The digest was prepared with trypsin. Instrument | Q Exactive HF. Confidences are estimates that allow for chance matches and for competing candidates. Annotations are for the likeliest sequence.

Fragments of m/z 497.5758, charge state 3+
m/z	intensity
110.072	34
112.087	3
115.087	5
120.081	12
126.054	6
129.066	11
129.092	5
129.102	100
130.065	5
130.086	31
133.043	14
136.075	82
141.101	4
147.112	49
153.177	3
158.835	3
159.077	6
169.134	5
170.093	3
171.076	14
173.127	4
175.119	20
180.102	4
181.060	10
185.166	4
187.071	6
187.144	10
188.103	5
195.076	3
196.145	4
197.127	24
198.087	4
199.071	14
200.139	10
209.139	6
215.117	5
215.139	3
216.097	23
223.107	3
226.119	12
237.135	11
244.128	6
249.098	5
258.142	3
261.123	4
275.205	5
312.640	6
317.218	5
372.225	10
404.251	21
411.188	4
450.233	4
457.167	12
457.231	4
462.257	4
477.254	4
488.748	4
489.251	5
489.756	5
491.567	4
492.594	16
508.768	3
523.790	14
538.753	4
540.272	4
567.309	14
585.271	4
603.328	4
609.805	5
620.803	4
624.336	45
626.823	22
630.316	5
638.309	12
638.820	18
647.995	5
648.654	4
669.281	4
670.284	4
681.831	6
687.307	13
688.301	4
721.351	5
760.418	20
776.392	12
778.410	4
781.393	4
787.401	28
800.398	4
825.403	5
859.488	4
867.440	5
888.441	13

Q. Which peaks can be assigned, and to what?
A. y1 = 147.112; y3 = 317.218; y4 = 404.251; y5 = 567.309; y6 = 624.336; y7 = 787.401; y8 = 888.441; y9++ = 508.768; y11++ = 609.805; y12++ = 638.309; y13++ = 681.831; b2 = 216.097; y1-H2O = 129.102; y1-NH3 = 130.086; b2-H2O = 198.087; b2-NH3 = 199.071; b5-H2O = 457.167; b6-H2O = 585.271; b7-NH3 = 687.307; a2 = 188.103; p-H2O+++ = 491.567; int(KTYG) = 450.233; Y immonium = 136.075

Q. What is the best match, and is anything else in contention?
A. QSGSDKTYGYSGIK - almost certain

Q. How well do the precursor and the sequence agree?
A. The theoretical value, m/z 497.5756, yields a relative error of +0.5 ppm.

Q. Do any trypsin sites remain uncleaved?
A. n = 1; after K6.